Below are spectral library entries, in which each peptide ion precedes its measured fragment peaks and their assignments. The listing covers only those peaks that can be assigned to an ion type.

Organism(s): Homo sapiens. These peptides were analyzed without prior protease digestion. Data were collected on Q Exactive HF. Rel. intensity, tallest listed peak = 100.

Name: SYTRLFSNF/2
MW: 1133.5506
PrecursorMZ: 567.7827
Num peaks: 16
86.0970 15 immonium L/I
87.0560 10 immonium N
120.0810 100 immonium F
136.0759 18 immonium Y
166.0864 32 y1
184.0736 7 SN-H2O internal
202.0822 6 SN internal
223.1078 39 a2
251.1033 6 b2
508.2505 8 b4
740.4114 9 a6
768.4044 11 b6
855.4324 9 b7
867.4366 7 y7-NH3
884.4642 14 y7
969.4805 14 b8
Probability: 99%